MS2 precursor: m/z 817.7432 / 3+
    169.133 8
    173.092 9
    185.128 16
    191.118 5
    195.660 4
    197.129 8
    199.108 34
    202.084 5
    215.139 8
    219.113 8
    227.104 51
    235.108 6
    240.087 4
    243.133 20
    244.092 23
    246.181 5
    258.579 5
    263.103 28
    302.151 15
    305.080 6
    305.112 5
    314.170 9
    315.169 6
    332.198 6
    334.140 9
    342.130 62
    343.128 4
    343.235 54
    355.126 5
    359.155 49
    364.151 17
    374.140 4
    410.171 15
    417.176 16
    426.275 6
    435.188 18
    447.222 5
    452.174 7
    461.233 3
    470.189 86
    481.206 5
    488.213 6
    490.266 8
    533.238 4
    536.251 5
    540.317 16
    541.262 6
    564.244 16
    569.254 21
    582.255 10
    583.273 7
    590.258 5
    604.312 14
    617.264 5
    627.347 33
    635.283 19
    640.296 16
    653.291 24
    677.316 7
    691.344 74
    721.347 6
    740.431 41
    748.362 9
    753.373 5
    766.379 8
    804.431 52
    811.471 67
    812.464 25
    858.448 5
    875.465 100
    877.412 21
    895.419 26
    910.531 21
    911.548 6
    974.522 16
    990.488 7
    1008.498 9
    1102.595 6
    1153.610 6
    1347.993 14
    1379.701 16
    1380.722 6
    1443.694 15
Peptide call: ATFDFAIEIPEDQVALSNM(ox)PVK - 0.99
Modified residues: oxidation on M19; Mass error: +1.6 ppm; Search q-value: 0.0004; Source protein: Leukotriene A-4 hydrolase homolog (SMACR_09169, A0A8S9A0X3); Species: Sordaria macrospora; Stretches of unproven order: A1-T2, F3-D4, P10-D12, V21-K22
Assigned peaks: 875.465 (y8); 470.189 (internal PEDQ); 691.344 (y6); 811.471 (y8-CH4SO); 342.130 (internal PED); 343.235 (y3); 804.431 (y7); 740.431 (y7-CH4SO); 627.347 (y6-CH4SO); 895.419 (b8); 653.291 (b6); 910.531 (y9-CH4SO); 569.254 (internal PEDQV); 877.412 (b8-H2O); 635.283 (b6-H2O); 435.188 (b4); 364.151 (internal TFD); 417.176 (b4-H2O); 564.244 (b5-H2O); 540.317 (y5-CH4SO); 640.296 (internal PEDQVA); 974.522 (y9); 410.171 (internal FDF); 1443.694 (y13); 302.151 (b3-H2O); 604.312 (y5); 582.255 (b5); 1008.498 (b9); 748.362 (b7-H2O); 314.170 (internal AIE); 173.092 (b2); 334.140 (internal DFA); 766.379 (b7); 490.266 (y4); 990.488 (b9-H2O); 332.198 (internal FAI); 1102.595 (y10); 447.222 (internal DFAI); 858.448 (y8-NH3); 481.206 (internal FDFA); 246.181 (y2)

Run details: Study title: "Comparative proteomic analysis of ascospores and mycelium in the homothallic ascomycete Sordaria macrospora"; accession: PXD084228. The sample was obtained from Sordaria macrospora. Experimental condition: genotype: wild type; medium: SWG medium. Enzyme used for proteolysis: trypsin. Data were collected with HCD fragmentation on Q Exactive HF.